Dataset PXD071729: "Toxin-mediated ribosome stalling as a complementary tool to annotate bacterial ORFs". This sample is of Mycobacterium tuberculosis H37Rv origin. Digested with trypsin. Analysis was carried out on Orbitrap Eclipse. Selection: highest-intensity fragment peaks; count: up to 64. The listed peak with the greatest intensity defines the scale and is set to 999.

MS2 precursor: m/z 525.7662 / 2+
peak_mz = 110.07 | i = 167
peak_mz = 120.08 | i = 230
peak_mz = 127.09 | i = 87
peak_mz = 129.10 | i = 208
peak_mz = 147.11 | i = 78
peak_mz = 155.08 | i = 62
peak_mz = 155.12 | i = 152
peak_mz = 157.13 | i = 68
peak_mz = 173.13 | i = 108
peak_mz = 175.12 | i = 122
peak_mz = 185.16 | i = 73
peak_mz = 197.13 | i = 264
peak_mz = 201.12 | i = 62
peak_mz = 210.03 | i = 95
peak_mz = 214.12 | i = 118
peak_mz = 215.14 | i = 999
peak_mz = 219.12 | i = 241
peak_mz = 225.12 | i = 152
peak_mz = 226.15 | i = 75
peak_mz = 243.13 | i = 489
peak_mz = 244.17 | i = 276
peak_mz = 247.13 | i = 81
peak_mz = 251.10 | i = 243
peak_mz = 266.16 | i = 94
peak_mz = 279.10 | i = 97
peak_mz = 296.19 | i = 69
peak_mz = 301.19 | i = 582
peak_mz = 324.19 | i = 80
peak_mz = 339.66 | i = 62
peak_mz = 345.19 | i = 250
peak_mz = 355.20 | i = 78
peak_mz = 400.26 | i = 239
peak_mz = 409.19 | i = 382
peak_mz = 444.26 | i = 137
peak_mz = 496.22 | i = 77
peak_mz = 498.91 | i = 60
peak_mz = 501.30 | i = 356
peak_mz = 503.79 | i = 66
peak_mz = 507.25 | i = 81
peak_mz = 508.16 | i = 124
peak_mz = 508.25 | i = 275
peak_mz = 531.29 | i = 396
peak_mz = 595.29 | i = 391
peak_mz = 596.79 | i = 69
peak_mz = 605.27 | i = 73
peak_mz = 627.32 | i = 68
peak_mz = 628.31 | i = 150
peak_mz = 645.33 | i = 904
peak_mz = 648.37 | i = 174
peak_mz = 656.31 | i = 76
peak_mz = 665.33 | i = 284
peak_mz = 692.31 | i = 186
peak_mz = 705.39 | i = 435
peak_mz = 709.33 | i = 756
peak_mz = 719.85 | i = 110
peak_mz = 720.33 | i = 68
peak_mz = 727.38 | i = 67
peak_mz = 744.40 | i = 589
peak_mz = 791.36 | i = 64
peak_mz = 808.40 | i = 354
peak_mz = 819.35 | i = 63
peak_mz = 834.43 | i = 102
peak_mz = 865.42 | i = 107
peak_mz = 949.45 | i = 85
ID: ELVNSVSM[Oxidation]R
Match probability: 0.99
Mods: oxidation on M8
Formula: C42H75N13O16S
Monoisotopic mass: 1049.5175 Da
Explained intensity: 49%
Cleavages seen: 6 of 8
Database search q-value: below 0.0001
Order not shown by the fragments: E1-L2, S7-M8
What each peak is:
y1 175.12
y3 409.19
y4 508.25
y5 595.29
y6 709.33
y7 808.40
b2 243.13
y3-CH4SO 345.19
y4-CH4SO 444.26
y5-CH4SO 531.29
y6-CH4SO 645.33
y6-NH3 692.31
y7-CH4SO 744.40
b2-H2O 225.12
b3-H2O 324.19
a2 215.14